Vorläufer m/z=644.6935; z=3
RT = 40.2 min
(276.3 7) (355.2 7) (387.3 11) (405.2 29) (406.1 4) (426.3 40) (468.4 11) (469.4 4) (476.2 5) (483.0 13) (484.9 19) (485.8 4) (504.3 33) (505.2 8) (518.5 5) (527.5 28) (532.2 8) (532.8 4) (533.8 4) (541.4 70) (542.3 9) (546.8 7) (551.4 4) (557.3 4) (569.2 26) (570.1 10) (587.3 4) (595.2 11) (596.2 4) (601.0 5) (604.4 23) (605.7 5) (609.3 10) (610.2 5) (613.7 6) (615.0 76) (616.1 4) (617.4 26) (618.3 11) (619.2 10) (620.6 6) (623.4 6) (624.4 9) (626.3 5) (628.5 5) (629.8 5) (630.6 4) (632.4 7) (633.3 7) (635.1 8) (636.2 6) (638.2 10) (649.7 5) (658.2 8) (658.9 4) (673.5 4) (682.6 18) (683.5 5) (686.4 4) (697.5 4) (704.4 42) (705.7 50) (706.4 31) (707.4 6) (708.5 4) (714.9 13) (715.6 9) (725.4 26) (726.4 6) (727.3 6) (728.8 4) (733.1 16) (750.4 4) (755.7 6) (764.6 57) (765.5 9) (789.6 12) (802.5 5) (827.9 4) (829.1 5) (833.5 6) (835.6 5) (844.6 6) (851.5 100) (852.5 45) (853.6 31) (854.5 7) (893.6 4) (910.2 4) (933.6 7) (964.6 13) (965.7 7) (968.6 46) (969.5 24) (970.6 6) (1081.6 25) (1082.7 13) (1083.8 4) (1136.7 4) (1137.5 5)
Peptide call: LLQLTGVDQIFSIVEEK (prob. 99%)
PTMs: none
Molecular formula: C88H146N20O28
Error: -1.5 ppm
Matched intensity: 65%
Backbone bonds with an ion: 13 of 16
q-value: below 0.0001
Protein's organism: Eubacterium limosum
Neutral mass: 1931.059 Da
Stretches of unproven order: L2-Q3, E15-K17
Assignments: 405.2 is y3 | 504.3 is y4 | 617.4 is y5 | 704.4 is y6 | 851.5 is y7 | 426.3 is y7(2+) | 964.6 is y8 | 483.0 is y8(2+) | 546.8 is y9(2+) | 604.4 is y10(2+) | 682.6 is y12(2+) | 733.1 is y13(2+) | 789.6 is y14(2+) | 910.2 is y16(2+) | 355.2 is b3 | 468.4 is b4 | 626.3 is b6 | 725.4 is b7 | 968.6 is b9 | 484.9 is b9(2+) | 1081.6 is b10 | 541.4 is b10(2+) | 615.0 is b11(2+) | 714.9 is b13(2+) | 764.6 is b14(2+) | 387.3 is y3-H2O | 686.4 is y6-H2O | 833.5 is y7-H2O | 551.4 is b5-H2O | 609.3 is b6-NH3 | 406.1 is y3 isotope | 469.4 is b4 isotope | 505.2 is y4 isotope | 610.2 is b6-NH3 isotope | 618.3 is y5 isotope | 726.4 is b7 isotope | 852.5 is y7 isotope | 965.7 is y8 isotope | 969.5 is b9 isotope | 1082.7 is b10 isotope

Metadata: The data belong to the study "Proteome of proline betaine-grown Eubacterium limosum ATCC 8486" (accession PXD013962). Material from Eubacterium limosum was analysed. Experimental condition: strain: ATCC 8486; material: cells; medium: defined medium with 50 mM proline betaine; treatment: growth substrate proline betaine. Digestion: trypsin. Instrument for these spectra: Orbitrap Fusion. Expect fragment mass errors of up to 0.5 m/z.